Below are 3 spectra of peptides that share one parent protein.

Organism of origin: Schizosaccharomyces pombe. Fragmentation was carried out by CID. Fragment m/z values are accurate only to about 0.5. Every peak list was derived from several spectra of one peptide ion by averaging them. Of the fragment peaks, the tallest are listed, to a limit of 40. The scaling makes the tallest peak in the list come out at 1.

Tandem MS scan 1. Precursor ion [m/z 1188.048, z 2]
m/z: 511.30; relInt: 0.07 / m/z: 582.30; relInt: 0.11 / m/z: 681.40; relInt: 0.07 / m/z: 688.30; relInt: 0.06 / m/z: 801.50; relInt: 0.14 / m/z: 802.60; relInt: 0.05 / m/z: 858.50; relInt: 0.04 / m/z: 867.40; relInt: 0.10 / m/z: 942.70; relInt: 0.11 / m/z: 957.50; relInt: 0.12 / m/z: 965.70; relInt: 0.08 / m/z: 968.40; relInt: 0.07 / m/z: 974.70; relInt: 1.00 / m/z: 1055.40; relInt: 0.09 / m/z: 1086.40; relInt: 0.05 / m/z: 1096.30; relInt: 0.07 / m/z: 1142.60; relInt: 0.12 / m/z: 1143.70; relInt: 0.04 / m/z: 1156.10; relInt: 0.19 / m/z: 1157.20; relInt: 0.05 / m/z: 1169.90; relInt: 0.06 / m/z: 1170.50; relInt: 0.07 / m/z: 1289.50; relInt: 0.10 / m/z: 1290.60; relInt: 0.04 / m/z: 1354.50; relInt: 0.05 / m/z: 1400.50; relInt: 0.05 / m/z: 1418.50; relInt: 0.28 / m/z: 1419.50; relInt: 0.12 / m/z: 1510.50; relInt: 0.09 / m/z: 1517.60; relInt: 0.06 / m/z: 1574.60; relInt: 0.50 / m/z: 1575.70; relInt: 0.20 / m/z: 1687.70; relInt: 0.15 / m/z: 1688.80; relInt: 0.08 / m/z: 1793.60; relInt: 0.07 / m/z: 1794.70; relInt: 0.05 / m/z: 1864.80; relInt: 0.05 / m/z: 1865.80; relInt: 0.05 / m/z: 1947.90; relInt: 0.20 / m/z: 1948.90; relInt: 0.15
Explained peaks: y4 = 511.30, y5 +A = 582.30, y6 +V = 681.40, y8 +GE = 867.40, y9 +T = 968.40, y10 +S = 1055.40, y11 +S = 1142.60, y12 +M[Oxidation] = 1289.50, y13 +E = 1418.50, y14 +V = 1517.60, y15 +G = 1574.60, y16 +L = 1687.70, y18 +PY = 1947.90, y18++ = 974.70, y21++ +GAD = 1096.30, b7 = 688.30, b8 +L = 801.50, b9 +G = 858.50, b10 +V = 957.50, b11 +E = 1086.40, b18 = 1793.60, b19 +A = 1864.80, y13-H2O = 1400.50, y18-H2O++ = 965.70, b8 13C = 802.60, y11 13C = 1143.70, y12 13C = 1290.60, y13 13C = 1419.50, y15 13C = 1575.70, y16 13C = 1688.80, b18 13C = 1794.70, b19 13C = 1865.80, y18 13C = 1948.90
Proposed sequence: LAGADPYLGVEM[Oxidation]SSTGEVAC[Carbamidomethyl]FGK, 99%

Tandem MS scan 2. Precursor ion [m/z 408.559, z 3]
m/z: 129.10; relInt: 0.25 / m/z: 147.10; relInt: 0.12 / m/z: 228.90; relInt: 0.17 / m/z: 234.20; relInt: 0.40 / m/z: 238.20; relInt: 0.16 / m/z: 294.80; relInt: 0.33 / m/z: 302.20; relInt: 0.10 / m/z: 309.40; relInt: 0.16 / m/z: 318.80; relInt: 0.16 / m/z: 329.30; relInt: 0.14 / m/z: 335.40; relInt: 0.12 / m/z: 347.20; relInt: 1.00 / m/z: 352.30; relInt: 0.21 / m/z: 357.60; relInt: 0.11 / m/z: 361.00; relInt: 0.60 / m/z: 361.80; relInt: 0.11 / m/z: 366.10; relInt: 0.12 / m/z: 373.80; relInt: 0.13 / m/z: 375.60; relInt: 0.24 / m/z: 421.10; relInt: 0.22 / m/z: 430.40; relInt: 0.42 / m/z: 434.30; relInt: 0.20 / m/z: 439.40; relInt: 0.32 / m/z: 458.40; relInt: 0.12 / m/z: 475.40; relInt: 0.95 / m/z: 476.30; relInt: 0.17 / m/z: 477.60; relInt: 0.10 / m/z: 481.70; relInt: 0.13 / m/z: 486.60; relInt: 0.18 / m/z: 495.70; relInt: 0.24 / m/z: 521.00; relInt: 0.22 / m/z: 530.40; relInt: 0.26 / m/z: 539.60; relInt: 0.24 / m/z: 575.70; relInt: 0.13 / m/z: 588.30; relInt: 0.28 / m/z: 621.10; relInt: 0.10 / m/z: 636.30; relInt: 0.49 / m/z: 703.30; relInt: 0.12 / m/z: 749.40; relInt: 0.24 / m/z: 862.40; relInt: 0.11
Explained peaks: y1 +K = 147.10, y2 +S = 234.20, y3 +I = 347.20, y4 +Q = 475.40, y4++ = 238.20, y5 +L = 588.30, y5++ = 294.80, y6 +D = 703.30, y6++ = 352.30, b4 = 434.30, b6 +SD = 636.30, b6++ = 318.80, b7 +L = 749.40, b8++ +Q = 439.40, b9++ +I = 495.70, y1-H2O = 129.10, b8-H2O++ = 430.40, b10-H2O++ = 530.40, y4 13C = 476.30
Proposed sequence: KTGFSDLQISK, 99%

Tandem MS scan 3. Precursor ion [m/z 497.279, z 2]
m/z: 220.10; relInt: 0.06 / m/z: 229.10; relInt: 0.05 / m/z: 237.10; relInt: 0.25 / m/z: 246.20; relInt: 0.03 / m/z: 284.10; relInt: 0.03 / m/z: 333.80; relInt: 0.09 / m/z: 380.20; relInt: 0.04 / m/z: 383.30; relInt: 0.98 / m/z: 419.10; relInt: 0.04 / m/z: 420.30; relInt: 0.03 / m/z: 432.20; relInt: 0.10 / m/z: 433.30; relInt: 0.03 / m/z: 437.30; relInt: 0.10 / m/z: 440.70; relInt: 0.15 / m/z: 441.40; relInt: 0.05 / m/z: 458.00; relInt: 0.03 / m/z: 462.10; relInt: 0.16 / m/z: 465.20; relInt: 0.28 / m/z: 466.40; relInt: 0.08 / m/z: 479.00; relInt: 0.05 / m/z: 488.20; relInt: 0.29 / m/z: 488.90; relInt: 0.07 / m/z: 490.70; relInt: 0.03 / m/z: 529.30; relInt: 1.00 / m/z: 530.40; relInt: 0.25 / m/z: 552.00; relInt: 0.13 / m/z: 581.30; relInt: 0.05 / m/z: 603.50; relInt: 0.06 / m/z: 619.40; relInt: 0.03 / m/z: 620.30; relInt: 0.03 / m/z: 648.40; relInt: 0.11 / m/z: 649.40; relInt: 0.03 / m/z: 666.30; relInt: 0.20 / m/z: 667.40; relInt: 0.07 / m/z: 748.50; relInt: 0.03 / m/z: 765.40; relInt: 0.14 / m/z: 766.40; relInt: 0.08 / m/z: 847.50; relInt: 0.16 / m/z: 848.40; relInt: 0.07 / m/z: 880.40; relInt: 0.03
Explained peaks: y2 +VK = 246.20, y3 +W = 432.20, y4 +P = 529.30, y5 +H = 666.30, y5++ = 333.80, y6 +V = 765.40, y6++ = 383.30, y7 +D = 880.40, y7++ = 440.70, b4 = 465.20, b7 +PWV = 847.50, prec-H2O++ = 488.20, y3 13C = 433.30, b4 13C = 466.40, y4 13C = 530.40, y5 13C = 667.40, y6 13C = 766.40, b7 13C = 848.40
Proposed sequence: LDVHPWVK, 99%

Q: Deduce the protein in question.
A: Carbamoyl phosphate synthase arginine-specific large chain, mitochondrial (arg4, O94313).

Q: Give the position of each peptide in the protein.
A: KTGFSDLQISK (564-574), LDVHPWVK (590-597), LAGADPYLGVEMSSTGEVACFGK (976-998).

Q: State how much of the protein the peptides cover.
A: Residue count: 42 covered of 1160 total (4%).